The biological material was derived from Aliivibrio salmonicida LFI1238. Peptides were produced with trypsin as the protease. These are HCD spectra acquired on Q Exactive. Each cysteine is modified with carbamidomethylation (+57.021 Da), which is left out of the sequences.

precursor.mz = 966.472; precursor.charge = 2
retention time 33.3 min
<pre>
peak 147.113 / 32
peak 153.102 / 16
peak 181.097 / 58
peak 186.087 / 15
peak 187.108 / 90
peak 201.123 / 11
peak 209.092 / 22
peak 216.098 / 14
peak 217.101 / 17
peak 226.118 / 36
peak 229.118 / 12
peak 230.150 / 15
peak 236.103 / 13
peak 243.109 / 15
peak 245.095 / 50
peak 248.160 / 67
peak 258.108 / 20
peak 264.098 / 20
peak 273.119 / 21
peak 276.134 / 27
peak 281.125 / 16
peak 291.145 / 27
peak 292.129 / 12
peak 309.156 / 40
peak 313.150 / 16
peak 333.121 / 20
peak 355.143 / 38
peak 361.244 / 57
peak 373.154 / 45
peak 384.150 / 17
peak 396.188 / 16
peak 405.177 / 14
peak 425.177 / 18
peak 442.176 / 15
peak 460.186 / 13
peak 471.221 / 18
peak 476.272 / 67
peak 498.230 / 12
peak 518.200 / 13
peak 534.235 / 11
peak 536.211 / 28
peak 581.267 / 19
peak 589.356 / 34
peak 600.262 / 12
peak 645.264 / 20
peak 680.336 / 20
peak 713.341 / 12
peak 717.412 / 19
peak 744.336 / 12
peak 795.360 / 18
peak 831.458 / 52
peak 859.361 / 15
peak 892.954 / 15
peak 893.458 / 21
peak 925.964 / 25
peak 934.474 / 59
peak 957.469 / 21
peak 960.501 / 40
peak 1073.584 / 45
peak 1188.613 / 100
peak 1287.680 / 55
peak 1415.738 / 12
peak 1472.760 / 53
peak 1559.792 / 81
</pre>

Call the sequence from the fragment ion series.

Precursor m/z 966.472, charge 2+, neutral mass 1930.929 Da.

y series, C-terminal end first, starting from the mass of water plus a proton (19.018):
y1 147.113: +128.095 = K
y2 248.160: +101.047 = T
y3 361.244: +113.084 = L/I
y4 476.272: +115.028 = D
y5 589.356: +113.084 = L/I
y6 717.412: +128.056 = Q
y7 831.458: +114.046 = N
y8 960.501: +129.043 = E
y9 1073.584: +113.083 = L/I
y10 1188.613: +115.029 = D
y11 1287.680: +99.067 = V
y12 1415.738: +128.058 = Q
y13 1472.760: +57.022 = G
y14 1559.792: +87.032 = S
Interval from the last y ion to the full peptide (MH+): 372.14 = a mass that would fit W + W

From a start of one proton (1.007), the b ions read from the N-terminal end:
b2 245.095: +244.088 = a gap consistent with D + E, or M(+15.99) + P
b3 373.154: +128.059 = Q
b4 460.186: +87.032 = S
b6 645.264: +185.078 = a gap consistent with A + N, or G + Q
b7 744.336: +99.072 = V
b8 859.361: +115.025 = D

Putting the steps together: [244.088 Da]QSGQVDLENQLDLTK. This is not a full sequence. Read L as L or I.

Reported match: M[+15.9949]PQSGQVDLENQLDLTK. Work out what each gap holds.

- M[+15.9949]P: calculated 244.088, observed 244.088
The whole peptide comes to 1930.931 Da, against 1930.929 measured.

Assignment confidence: 0.99
Labelled peaks: 147.113: y1; 248.160: y2; 361.244: y3; 476.272: y4; 589.356: y5; 717.412: y6; 831.458: y7; 960.501: y8; 1073.584: y9; 1188.613: y10; 1287.680: y11; 1415.738: y12; 1472.760: y13; 1559.792: y14; 892.954: y16^2+; 245.095: b2; 373.154: b3; 460.186: b4; 645.264: b6; 744.336: b7; 859.361: b8; 230.150: y2-H2O; 181.097: b2-CH4SO; 309.156: b3-CH4SO; 355.143: b3-H2O; 396.188: b4-CH4SO; 442.176: b4-H2O; 581.267: b6-CH4SO; 680.336: b7-CH4SO; 795.360: b8-CH4SO; 217.101: a2; 934.474: parent-CH4SO^2+; 957.469: parent-H2O^2+; 186.087: internal GQ; 201.123: internal DL-CO; 216.098: internal QS; 226.118: internal PQ; 229.118: internal DL; 243.109: internal NQ; 273.119: internal QSG; 313.150: internal PQS; 471.221: internal NQLD; 498.230: internal PQSGQ; 893.458: y16^2+ M+1